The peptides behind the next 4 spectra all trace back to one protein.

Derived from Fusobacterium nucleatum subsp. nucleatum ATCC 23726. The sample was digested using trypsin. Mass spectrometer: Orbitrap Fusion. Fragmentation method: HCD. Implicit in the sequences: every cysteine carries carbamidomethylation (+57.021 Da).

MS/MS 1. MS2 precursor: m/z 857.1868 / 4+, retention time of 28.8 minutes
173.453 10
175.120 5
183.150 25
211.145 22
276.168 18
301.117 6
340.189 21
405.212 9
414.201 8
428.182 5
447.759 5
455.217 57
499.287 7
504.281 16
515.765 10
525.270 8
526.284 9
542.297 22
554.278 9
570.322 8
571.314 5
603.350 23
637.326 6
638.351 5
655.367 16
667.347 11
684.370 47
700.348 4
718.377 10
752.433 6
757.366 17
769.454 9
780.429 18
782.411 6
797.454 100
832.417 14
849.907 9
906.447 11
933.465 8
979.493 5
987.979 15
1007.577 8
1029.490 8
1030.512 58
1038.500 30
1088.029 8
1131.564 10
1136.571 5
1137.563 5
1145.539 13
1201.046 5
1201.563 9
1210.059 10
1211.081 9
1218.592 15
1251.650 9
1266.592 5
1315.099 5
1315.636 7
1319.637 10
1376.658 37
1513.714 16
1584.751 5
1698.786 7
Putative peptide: AALKDANIPLEDVTYINAHGTSTPTNDVVETR
Estimated confidence: 99%
Identified fragments:
173.453 10 unassigned
175.120 5 y1
183.150 25 int IP-CO
211.145 22 int IP
276.168 18 y2
301.117 6 unassigned
340.189 21 int PLE
405.212 9 y3
414.201 8 int DANI
428.182 5 unassigned
447.759 5 b9++
455.217 57 int PLED
499.287 7 b5
504.281 16 y4
515.765 10 y9++
525.270 8 unassigned
526.284 9 unassigned
542.297 22 unassigned
554.278 9 int PLEDV
570.322 8 b6
571.314 5 unassigned
603.350 23 y5
637.326 6 unassigned
638.351 5 unassigned
655.367 16 unassigned
667.347 11 b7-NH3
684.370 47 b7
700.348 4 unassigned
718.377 10 y6
752.433 6 unassigned
757.366 17 y14++
769.454 9 a8
780.429 18 b8-NH3
782.411 6 unassigned
797.454 100 b8
832.417 14 y7
849.907 9 y16++
906.447 11 y17++
933.465 8 y8
979.493 5 unassigned
987.979 15 y18++
1007.577 8 b10
1029.490 8 y19-H2O++
1030.512 58 y9
1038.500 30 y19++
1088.029 8 y20++
1131.564 10 y10
1136.571 5 unassigned
1137.563 5 unassigned
1145.539 13 y21++
1201.046 5 y22-H2O++
1201.563 9 y11-NH3
1210.059 10 y22++
1211.081 9 unassigned
1218.592 15 y11
1251.650 9 b12
1266.592 5 y23++
1315.099 5 unassigned
1315.636 7 unassigned
1319.637 10 y12
1376.658 37 y13
1513.714 16 y14
1584.751 5 y15
1698.786 7 y16

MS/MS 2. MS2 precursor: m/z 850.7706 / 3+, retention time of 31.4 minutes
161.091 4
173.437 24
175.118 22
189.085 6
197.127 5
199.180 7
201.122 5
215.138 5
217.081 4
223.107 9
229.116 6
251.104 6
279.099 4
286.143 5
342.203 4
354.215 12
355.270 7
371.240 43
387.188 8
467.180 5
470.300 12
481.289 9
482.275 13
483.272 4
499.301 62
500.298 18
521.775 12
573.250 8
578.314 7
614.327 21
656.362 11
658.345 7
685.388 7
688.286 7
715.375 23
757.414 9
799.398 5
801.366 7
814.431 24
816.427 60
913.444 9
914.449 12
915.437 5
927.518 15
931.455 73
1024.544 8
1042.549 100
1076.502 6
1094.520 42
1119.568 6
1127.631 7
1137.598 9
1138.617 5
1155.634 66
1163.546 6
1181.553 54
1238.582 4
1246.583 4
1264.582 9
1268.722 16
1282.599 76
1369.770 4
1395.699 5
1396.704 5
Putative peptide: KLIDGETGIDLITSYDTTDQPVR
Estimated confidence: 99%
Identified fragments:
161.091 4 unassigned
173.437 24 unassigned
175.118 22 y1
189.085 6 unassigned
197.127 5 unassigned
199.180 7 unassigned
201.122 5 unassigned
215.138 5 int IT
217.081 4 unassigned
223.107 9 unassigned
229.116 6 unassigned
251.104 6 int SY
279.099 4 int YD
286.143 5 int IDG
342.203 4 int LID
354.215 12 y3-NH3
355.270 7 b3
371.240 43 y3
387.188 8 int TGID
467.180 5 int TSYD
470.300 12 b4
481.289 9 y4-H2O
482.275 13 y4-NH3
483.272 4 unassigned
499.301 62 y4
500.298 18 unassigned
521.775 12 b10++
573.250 8 unassigned
578.314 7 b11++
614.327 21 y5
656.362 11 b6
658.345 7 unassigned
685.388 7 b13++
688.286 7 unassigned
715.375 23 y6
757.414 9 b7
799.398 5 y7-NH3
801.366 7 unassigned
814.431 24 b8
816.427 60 y7
913.444 9 y8-H2O
914.449 12 unassigned
915.437 5 unassigned
927.518 15 b9
931.455 73 y8
1024.544 8 b10-H2O
1042.549 100 b10
1076.502 6 y9-H2O
1094.520 42 y9
1119.568 6 unassigned
1127.631 7 a11
1137.598 9 unassigned
1138.617 5 b11-NH3
1155.634 66 b11
1163.546 6 y10-H2O
1181.553 54 y10
1238.582 4 unassigned
1246.583 4 unassigned
1264.582 9 y11-H2O
1268.722 16 b12
1282.599 76 y11
1369.770 4 b13
1395.699 5 y12
1396.704 5 y12 isotope

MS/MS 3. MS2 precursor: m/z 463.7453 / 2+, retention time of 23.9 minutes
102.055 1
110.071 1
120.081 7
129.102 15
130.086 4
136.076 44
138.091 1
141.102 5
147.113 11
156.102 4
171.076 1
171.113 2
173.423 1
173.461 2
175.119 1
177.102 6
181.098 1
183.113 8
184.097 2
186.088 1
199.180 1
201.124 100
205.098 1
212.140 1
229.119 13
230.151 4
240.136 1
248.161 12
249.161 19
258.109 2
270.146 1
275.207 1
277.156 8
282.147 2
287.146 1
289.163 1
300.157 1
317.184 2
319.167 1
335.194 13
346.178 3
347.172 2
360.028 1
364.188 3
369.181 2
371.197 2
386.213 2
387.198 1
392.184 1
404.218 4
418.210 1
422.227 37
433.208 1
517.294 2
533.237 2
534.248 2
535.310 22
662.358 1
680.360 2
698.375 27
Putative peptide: DLYISSTK
Estimated confidence: 99%
Identified fragments:
102.055 1 unassigned
110.071 1 unassigned
120.081 7 unassigned
129.102 15 y1-H2O
130.086 4 y1-NH3
136.076 44 immonium Y
138.091 1 unassigned
141.102 5 unassigned
147.113 11 y1
156.102 4 unassigned
171.076 1 unassigned
171.113 2 unassigned
173.423 1 unassigned
173.461 2 unassigned
175.119 1 unassigned
177.102 6 unassigned
181.098 1 unassigned
183.113 8 unassigned
184.097 2 unassigned
186.088 1 unassigned
199.180 1 unassigned
201.124 100 a2
205.098 1 unassigned
212.140 1 unassigned
229.119 13 b2
230.151 4 y2-H2O
240.136 1 unassigned
248.161 12 y2
249.161 19 int LY-CO
258.109 2 unassigned
270.146 1 unassigned
275.207 1 unassigned
277.156 8 int LY
282.147 2 unassigned
287.146 1 unassigned
289.163 1 unassigned
300.157 1 unassigned
317.184 2 y3-H2O
319.167 1 unassigned
335.194 13 y3
346.178 3 unassigned
347.172 2 unassigned
360.028 1 unassigned
364.188 3 a3
369.181 2 unassigned
371.197 2 unassigned
386.213 2 unassigned
387.198 1 unassigned
392.184 1 b3
404.218 4 y4-H2O
418.210 1 unassigned
422.227 37 y4
433.208 1 unassigned
517.294 2 y5-H2O
533.237 2 unassigned
534.248 2 unassigned
535.310 22 y5
662.358 1 unassigned
680.360 2 y6-H2O
698.375 27 y6

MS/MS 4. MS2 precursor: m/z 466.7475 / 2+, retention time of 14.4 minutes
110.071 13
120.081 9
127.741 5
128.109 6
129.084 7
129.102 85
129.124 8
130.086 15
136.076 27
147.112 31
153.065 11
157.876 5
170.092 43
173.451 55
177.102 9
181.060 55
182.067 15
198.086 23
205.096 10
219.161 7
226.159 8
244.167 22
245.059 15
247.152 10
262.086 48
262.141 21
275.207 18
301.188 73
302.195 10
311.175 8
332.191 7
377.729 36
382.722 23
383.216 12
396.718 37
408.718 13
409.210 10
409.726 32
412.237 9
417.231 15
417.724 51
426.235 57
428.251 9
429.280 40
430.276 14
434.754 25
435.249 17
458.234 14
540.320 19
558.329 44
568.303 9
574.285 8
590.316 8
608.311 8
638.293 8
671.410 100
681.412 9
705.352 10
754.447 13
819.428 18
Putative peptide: NM[Oxidation]LEKGPK
Estimated confidence: 99%
Identified fragments:
110.071 13 unassigned
120.081 9 unassigned
127.741 5 unassigned
128.109 6 unassigned
129.084 7 unassigned
129.102 85 y1-H2O
129.124 8 unassigned
130.086 15 y1-NH3
136.076 27 unassigned
147.112 31 y1
153.065 11 unassigned
157.876 5 unassigned
170.092 43 unassigned
173.451 55 unassigned
177.102 9 unassigned
181.060 55 unassigned
182.067 15 unassigned
198.086 23 b2-CH4SO
205.096 10 unassigned
219.161 7 unassigned
226.159 8 unassigned
244.167 22 y2
245.059 15 b2-NH3
247.152 10 unassigned
262.086 48 b2
262.141 21 unassigned
275.207 18 unassigned
301.188 73 y3
302.195 10 unassigned
311.175 8 unassigned
332.191 7 unassigned
377.729 36 y7-CH4SO++
382.722 23 unassigned
383.216 12 unassigned
396.718 37 unassigned
408.718 13 unassigned
409.210 10 unassigned
409.726 32 y7++
412.237 9 unassigned
417.231 15 unassigned
417.724 51 unassigned
426.235 57 unassigned
428.251 9 int LEKG
429.280 40 y4
430.276 14 unassigned
434.754 25 unassigned
435.249 17 unassigned
458.234 14 precursor-NH3++
540.320 19 y5-H2O
558.329 44 y5
568.303 9 unassigned
574.285 8 unassigned
590.316 8 unassigned
608.311 8 unassigned
638.293 8 unassigned
671.410 100 y6
681.412 9 unassigned
705.352 10 unassigned
754.447 13 y7-CH4SO
819.428 18 unassigned

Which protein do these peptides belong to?
3-oxoacyl-[acyl-carrier-protein] synthase 2 (fabF, D5RC74).

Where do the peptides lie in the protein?
KLIDGETGIDLITSYDTTDQPVR (25-47), NMLEKGPK (120-127), AALKDANIPLEDVTYINAHGTSTPTNDVVETR (285-316), DLYISSTK (328-335).

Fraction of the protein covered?
That is 71 of 413 residues, so 17%.